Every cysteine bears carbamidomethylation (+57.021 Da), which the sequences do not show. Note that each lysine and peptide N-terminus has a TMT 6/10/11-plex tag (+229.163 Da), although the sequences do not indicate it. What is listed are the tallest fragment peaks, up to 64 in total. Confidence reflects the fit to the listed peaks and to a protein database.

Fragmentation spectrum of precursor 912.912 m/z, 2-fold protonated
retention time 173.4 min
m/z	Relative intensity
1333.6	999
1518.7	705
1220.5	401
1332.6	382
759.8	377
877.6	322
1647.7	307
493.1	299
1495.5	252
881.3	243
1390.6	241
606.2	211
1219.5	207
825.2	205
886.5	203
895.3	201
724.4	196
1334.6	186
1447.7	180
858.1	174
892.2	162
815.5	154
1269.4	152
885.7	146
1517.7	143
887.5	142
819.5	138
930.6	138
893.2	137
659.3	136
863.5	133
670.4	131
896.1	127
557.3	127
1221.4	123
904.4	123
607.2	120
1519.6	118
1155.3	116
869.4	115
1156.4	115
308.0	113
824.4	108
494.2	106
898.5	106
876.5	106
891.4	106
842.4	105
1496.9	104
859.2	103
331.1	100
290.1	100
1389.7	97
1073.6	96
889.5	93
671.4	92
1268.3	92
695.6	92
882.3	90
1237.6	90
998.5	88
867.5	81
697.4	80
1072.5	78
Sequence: TPELGDDDFLGGAEC (99%)
Mods: only the fixed ones
Formula: C74[13C]4H118N17[15N]O30S
Calculated monoisotopic mass: 1823.8086 Da
Backbone bonds with an ion: 9 of 14
Source protein: Copine-1 (Cpne1, Q8C166)
Location: 84-98
Measured neutral mass: 1823.809 Da
Peptide ends: one end was not made by the enzyme
Marked peaks: y2-H2O 290.1 | y2 308.0 | b1 331.1 | y5 493.1 | y5 13C 494.2 | b3 557.3 | y6 606.2 | b4 670.4 | b6-H2O 824.4 | b6 842.4 | b8 1072.5 | y11 1155.3 | b9 1219.5 | b10 1332.6 | b11 1389.7 | b13 1517.7

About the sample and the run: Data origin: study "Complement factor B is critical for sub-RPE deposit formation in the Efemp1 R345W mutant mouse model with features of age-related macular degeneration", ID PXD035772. The specimen is from Mus musculus. Proteins were proteolysed with trypsin. Run on Orbitrap Fusion Lumos, fragmented with CID. Fragment tolerance: 0.5 m/z.